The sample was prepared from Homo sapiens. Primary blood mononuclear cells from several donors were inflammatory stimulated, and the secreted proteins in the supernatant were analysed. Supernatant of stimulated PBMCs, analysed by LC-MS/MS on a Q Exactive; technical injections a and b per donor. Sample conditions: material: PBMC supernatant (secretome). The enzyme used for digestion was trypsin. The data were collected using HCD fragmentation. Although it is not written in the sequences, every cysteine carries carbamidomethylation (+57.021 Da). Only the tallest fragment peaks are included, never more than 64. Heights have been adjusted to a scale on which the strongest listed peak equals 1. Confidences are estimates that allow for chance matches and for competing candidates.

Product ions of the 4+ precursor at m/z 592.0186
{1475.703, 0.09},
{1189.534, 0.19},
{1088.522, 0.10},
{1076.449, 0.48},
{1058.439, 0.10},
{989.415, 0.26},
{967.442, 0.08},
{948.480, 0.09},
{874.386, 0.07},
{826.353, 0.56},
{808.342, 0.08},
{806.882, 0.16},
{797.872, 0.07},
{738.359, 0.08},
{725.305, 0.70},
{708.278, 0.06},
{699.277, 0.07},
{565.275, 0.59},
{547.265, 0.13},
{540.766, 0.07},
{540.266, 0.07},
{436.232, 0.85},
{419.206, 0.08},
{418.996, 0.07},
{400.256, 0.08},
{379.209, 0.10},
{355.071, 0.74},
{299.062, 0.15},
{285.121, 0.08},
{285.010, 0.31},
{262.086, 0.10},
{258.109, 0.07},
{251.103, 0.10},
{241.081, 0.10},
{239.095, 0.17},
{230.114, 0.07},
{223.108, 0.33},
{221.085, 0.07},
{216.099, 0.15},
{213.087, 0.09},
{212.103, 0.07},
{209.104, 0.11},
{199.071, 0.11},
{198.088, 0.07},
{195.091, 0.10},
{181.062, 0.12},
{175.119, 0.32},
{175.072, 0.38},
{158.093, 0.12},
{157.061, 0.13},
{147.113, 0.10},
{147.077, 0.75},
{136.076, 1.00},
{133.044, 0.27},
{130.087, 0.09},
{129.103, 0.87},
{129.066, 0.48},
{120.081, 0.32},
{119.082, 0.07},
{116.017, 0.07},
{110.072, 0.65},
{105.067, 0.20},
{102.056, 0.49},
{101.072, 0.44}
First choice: SSQESYAHGTKLSYTCEGGFR, 99%
Chemical formula: C100H149N29O36S | Precursor error: +0.5 ppm | Matched intensity: 71% | Bonds covered: 13 of 20 | Source protein: Complement factor H (CFH, P08603) | Location: 886-906 | Taxon: Homo sapiens | Order not fixed by the main ion series: Q3-E4, S5-A7, G9-K11, G19-F20
Peaks accounted for:
{1475.703, 0.09} [y13],
{1189.534, 0.19} [y10],
{1088.522, 0.10} [unassigned],
{1076.449, 0.48} [y9],
{1058.439, 0.10} [y9-H2O],
{989.415, 0.26} [y8],
{967.442, 0.08} [y17^2],
{948.480, 0.09} [unassigned],
{874.386, 0.07} [unassigned],
{826.353, 0.56} [y7],
{808.342, 0.08} [y7-H2O],
{806.882, 0.16} [y14^2],
{797.872, 0.07} [y14-H2O^2],
{738.359, 0.08} [y13^2],
{725.305, 0.70} [y6],
{708.278, 0.06} [y6-NH3],
{699.277, 0.07} [unassigned],
{565.275, 0.59} [y5],
{547.265, 0.13} [y5-H2O],
{540.766, 0.07} [unassigned],
{540.266, 0.07} [unassigned],
{436.232, 0.85} [y4],
{419.206, 0.08} [y4-NH3],
{418.996, 0.07} [unassigned],
{400.256, 0.08} [int GTKL],
{379.209, 0.10} [y3],
{355.071, 0.74} [unassigned],
{299.062, 0.15} [unassigned],
{285.121, 0.08} [b3-H2O],
{285.010, 0.31} [unassigned],
{262.086, 0.10} [int TC],
{258.109, 0.07} [int QE],
{251.103, 0.10} [int SY],
{241.081, 0.10} [unassigned],
{239.095, 0.17} [unassigned],
{230.114, 0.07} [int QE-CO],
{223.108, 0.33} [int SY-CO],
{221.085, 0.07} [unassigned],
{216.099, 0.15} [int SQ],
{213.087, 0.09} [unassigned],
{212.103, 0.07} [unassigned],
{209.104, 0.11} [int AH],
{199.071, 0.11} [unassigned],
{198.088, 0.07} [int SQ-H2O],
{195.091, 0.10} [unassigned],
{181.062, 0.12} [unassigned],
{175.119, 0.32} [y1],
{175.072, 0.38} [b2],
{158.093, 0.12} [y1-NH3],
{157.061, 0.13} [b2-H2O],
{147.113, 0.10} [unassigned],
{147.077, 0.75} [a2],
{136.076, 1.00} [imm. Y],
{133.044, 0.27} [imm. C(cam)],
{130.087, 0.09} [unassigned],
{129.103, 0.87} [unassigned],
{129.066, 0.48} [unassigned],
{120.081, 0.32} [imm. F],
{119.082, 0.07} [unassigned],
{116.017, 0.07} [unassigned],
{110.072, 0.65} [imm. H],
{105.067, 0.20} [unassigned],
{102.056, 0.49} [imm. E],
{101.072, 0.44} [imm. Q]